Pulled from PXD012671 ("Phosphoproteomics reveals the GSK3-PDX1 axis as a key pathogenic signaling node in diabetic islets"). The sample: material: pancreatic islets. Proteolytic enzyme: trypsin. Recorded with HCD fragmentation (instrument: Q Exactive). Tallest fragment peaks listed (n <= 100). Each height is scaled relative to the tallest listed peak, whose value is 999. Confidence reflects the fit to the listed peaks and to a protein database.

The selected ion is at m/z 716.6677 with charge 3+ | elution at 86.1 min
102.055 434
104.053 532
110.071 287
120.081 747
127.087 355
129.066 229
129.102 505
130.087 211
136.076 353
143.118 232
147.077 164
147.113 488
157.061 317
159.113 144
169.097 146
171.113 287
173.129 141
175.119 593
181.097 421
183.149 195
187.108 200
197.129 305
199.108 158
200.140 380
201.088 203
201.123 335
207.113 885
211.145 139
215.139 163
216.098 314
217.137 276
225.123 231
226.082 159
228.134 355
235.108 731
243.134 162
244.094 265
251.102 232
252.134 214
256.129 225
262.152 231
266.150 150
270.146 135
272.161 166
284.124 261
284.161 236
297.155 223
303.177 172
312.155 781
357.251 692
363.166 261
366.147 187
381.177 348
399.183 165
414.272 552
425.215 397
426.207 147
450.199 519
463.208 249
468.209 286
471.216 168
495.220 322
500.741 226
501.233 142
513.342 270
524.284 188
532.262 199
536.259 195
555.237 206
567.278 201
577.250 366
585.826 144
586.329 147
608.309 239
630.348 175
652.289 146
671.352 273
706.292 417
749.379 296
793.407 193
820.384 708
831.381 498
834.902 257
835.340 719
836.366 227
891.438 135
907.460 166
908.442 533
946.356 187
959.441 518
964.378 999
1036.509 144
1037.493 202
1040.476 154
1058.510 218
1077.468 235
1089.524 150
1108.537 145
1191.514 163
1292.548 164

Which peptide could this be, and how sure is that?
[Gln->pyro-Glu]-QLSSSVTGLTNIEEENC[Carbamidomethyl]QR [confident]

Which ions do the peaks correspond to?
immonium E at 102.055; y1 at 175.119; a2 at 197.129; b2-H2O at 207.113; b2 at 225.123; int TGL at 272.161; a3 at 284.161; y2 at 303.177; b3 at 312.155; b4-H2O at 381.177; b4 at 399.183; y3 at 463.208; b5-H2O at 468.209; b6-H2O at 567.278; y4 at 577.250; y5 at 706.292; y6 at 835.340; y7 at 964.378; y8 at 1077.468; y9 at 1191.514; y10 at 1292.548

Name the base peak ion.
The peak at m/z 964.378 is assigned to y7, which represents the last 7 residues (EEENCQR), charge 1+.

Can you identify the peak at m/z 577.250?
For m/z 577.250, the assignment is y4: the last 4 residues (NCQR), charge 1+.